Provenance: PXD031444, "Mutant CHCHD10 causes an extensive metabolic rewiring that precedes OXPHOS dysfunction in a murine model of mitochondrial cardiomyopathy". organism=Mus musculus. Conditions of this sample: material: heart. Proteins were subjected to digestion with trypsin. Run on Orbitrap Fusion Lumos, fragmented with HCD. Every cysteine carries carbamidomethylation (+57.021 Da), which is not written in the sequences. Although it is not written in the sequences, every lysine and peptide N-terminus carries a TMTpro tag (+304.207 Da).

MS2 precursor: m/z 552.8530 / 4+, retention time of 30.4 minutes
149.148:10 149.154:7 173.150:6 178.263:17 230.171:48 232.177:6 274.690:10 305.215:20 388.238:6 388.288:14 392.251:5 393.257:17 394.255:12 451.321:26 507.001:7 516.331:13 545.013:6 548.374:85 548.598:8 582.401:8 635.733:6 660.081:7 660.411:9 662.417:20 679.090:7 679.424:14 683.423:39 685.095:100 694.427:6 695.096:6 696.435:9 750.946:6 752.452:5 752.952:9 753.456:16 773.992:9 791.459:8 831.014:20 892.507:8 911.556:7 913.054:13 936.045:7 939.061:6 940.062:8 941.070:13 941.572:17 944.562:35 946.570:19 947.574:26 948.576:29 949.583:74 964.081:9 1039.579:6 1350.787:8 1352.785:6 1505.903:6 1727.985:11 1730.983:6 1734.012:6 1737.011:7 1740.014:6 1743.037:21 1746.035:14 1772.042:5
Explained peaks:
mz,ion
451.321,y1+
548.374,y2+
274.690,y2++
662.417,y3+
791.459,y4+
892.507,y5+
1039.579,y6+
773.992,b5++
516.331,b5+++
831.014,b6++
548.598,precursor-NH3++++
305.215,tag ion
Assignment: KKFTENPK
Assignment confidence: very high
Modifications: only the fixed ones
Formula: C77[13C]28H174N16[15N]8O25
Theoretical neutral mass: 2207.3784 Da
Error: +2.0 ppm
Matched intensity: 23%
Bonds covered: 6 of 7
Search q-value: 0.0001
Protein match: Hydroxyacyl-coenzyme A dehydrogenase, mitochondrial (Hadh, Q61425)
Location: 80-87
Measured neutral mass: 2207.383 Da